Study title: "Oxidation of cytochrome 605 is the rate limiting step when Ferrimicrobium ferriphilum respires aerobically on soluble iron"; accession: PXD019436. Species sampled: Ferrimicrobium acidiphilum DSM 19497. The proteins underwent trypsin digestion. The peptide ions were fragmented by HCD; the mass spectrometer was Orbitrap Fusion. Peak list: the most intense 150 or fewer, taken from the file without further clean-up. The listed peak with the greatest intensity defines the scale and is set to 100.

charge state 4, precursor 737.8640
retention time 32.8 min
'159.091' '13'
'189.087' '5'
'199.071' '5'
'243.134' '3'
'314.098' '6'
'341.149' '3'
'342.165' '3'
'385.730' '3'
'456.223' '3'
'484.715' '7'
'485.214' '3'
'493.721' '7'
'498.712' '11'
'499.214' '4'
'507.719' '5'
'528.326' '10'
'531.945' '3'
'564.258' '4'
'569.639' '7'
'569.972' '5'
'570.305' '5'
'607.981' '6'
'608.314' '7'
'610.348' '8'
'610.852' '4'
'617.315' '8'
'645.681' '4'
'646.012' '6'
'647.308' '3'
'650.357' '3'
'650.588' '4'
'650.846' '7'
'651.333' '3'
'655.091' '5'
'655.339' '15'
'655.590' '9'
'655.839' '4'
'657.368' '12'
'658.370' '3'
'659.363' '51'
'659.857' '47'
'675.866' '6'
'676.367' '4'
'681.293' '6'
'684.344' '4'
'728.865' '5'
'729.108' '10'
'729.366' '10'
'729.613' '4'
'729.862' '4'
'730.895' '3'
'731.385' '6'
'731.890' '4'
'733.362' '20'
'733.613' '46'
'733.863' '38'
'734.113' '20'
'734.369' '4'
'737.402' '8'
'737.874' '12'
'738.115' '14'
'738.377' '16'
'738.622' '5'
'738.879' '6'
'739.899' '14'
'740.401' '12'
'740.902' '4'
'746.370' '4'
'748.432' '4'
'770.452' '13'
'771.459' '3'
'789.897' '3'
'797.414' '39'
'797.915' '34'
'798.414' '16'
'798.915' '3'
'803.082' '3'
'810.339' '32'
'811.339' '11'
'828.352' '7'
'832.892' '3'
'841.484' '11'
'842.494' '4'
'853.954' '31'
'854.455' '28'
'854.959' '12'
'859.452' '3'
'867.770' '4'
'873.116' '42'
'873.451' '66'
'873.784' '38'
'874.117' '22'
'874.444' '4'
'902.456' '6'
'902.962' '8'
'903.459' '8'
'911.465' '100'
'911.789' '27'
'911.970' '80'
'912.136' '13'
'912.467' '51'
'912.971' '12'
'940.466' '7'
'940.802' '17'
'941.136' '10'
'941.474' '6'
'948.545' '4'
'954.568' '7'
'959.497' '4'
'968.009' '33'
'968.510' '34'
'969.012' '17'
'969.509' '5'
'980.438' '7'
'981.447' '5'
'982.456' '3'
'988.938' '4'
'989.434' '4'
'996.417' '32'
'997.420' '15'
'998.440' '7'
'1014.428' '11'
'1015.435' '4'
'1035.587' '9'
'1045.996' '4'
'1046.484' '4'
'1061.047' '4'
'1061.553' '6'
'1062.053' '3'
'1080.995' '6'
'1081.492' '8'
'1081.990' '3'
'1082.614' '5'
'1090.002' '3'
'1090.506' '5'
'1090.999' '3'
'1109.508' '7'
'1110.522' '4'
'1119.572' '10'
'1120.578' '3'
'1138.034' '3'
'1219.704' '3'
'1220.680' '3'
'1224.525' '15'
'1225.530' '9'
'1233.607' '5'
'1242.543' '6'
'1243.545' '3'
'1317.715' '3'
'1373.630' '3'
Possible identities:
1. ESDPNREWLDLDQMHQLALEQRPK [confident]
PTMs: none
Error: +0.8 ppm
Share of listed intensity explained: 77%
Protein's organism: Ferrimicrobium acidiphilum
Order not shown by the fragments: S2-D3, P4-E7, H15-Q16, Q21-K24
Annotated peaks: 159.091 -> imm. W, 189.087 -> a2, 199.071 -> b2-H2O, 243.134 -> int. LE, 314.098 -> b3-H2O, 341.149 -> b6-H2O^2+, 385.730 -> y6^2+, 498.712 -> b8-H2O^2+, 499.214 -> b8-H2O^2+ 13C, 507.719 -> b8^2+, 528.326 -> y4, 531.945 -> y13^3+, 564.258 -> b9^2+, 569.639 -> y14^3+, 569.972 -> y14^3+ 13C, 570.305 -> y14^3+ 13C2, 607.981 -> y15^3+, 608.314 -> y15^3+ 13C, 610.348 -> y10^2+, 610.852 -> y10^2+ 13C, 645.681 -> y16^3+, 646.012 -> y16^3+ 13C, 655.091 -> y21^4+, 655.339 -> y21^4+ 13C, 655.590 -> y21^4+ 13C2, 655.839 -> y21^4+ 13C3, 657.368 -> y5, 658.370 -> y5 13C, 675.866 -> y11^2+, 676.367 -> y11^2+ 13C, 681.293 -> b6-H2O, 730.895 -> y12-H2O^2+, 731.385 -> y12-NH3^2+, 731.890 -> y12-NH3^2+ 13C, 733.362 -> prec-H2O^4+, 733.613 -> prec-NH3^4+, 733.863 -> prec-NH3^4+ 13C, 734.113 -> prec-NH3^4+ 13C2, 734.369 -> prec-NH3^4+ 13C3, 739.899 -> y12^2+, 740.401 -> y12^2+ 13C, 740.902 -> y12^2+ 13C2, 770.452 -> y6, 771.459 -> y6 13C, 797.414 -> y13^2+, 797.915 -> y13^2+ 13C, 798.414 -> y13^2+ 13C2, 798.915 -> y13^2+ 13C3, 810.339 -> b7-H2O, 811.339 -> b7-H2O 13C, 828.352 -> b7, 841.484 -> y7, 842.494 -> y7 13C, 853.954 -> y14^2+, 854.455 -> y14^2+ 13C, 854.959 -> y14^2+ 13C2, 873.116 -> y21^3+, 873.451 -> y21^3+ 13C, 873.784 -> y21^3+ 13C2, 874.117 -> y21^3+ 13C3, 902.456 -> y15-H2O^2+, 902.962 -> y15-NH3^2+, 903.459 -> y15-NH3^2+ 13C, 911.465 -> y15^2+, 911.970 -> y15^2+ 13C, 912.467 -> y15^2+ 13C2, 912.971 -> y15^2+ 13C3, 940.466 -> y23^3+, 940.802 -> y23^3+ 13C, 941.136 -> y23^3+ 13C2, 941.474 -> y23^3+ 13C3, 954.568 -> y8, 959.497 -> y16-NH3^2+, 968.009 -> y16^2+, 968.510 -> y16^2+ 13C, 969.012 -> y16^2+ 13C2, 969.509 -> y16^2+ 13C3, 988.938 -> b16-H2O^2+, 989.434 -> b16-H2O^2+ 13C, 996.417 -> b8-H2O, 997.420 -> b8-H2O 13C, 1014.428 -> b8, 1015.435 -> b8 13C, 1061.047 -> y17^2+, 1061.553 -> y17^2+ 13C, 1062.053 -> y17^2+ 13C2, 1080.995 -> b18-H2O^2+, 1081.492 -> b18-H2O^2+ 13C, 1081.990 -> b18-H2O^2+ 13C2, 1090.002 -> b18^2+, 1090.506 -> b18^2+ 13C, 1090.999 -> b18^2+ 13C2, 1109.508 -> b9-H2O, 1138.034 -> b19-NH3^2+, 1219.704 -> y10, 1224.525 -> b10-H2O, 1225.530 -> b10-H2O 13C, 1242.543 -> b10, 1243.545 -> b10 13C